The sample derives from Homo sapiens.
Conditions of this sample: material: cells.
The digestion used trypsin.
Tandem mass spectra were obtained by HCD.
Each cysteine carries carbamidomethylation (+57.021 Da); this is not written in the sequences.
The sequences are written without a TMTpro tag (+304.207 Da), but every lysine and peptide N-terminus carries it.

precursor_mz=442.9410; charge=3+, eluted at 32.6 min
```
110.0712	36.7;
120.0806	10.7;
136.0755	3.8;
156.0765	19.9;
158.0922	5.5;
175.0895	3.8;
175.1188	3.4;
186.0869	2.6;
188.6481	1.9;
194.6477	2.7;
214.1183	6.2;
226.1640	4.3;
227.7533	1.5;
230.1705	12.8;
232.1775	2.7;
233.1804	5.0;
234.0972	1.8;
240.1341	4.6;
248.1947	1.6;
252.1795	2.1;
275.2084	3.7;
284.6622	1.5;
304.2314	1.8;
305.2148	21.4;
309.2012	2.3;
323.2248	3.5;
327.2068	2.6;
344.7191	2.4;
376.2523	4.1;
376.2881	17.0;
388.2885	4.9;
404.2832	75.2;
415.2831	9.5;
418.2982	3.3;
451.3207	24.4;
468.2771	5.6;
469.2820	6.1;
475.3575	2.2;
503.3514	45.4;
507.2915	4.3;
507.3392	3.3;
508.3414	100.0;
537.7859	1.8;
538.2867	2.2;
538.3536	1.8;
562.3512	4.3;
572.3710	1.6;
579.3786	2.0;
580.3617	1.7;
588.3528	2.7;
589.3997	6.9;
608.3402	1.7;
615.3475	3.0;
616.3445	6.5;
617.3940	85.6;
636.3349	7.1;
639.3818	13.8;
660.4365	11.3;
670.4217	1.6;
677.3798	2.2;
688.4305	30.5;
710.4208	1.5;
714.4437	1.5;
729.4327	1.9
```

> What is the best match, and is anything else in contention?
VVNAMGK
ID confidence: 0.99
Also possible: none

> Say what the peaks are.
158.0922 is internal NA-CO, 186.0869 is internal NA, 214.1183 is internal VN, 226.1640 is y1(2+), 305.2148 is whole tag, 376.2881 is a1, 404.2832 is b1, 451.3207 is y1, 475.3575 is a2, 503.3514 is b2, 508.3414 is y2, 589.3997 is a3, 617.3940 is b3, 639.3818 is y3, 660.4365 is a4, 670.4217 is b4-H2O, 688.4305 is b4, 710.4208 is y4

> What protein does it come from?
LIM and senescent cell antigen-like-containing domain protein 1 (LIMS1, P48059), residues 204 to 210.

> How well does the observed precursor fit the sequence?
Theoretical m/z 442.9402; mass error +1.9 ppm.

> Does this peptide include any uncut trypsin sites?
It has none.

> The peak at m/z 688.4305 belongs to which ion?
m/z: 688.4305 | Ion: b4 | Description: the first 4 residues (VVNA), charge 1+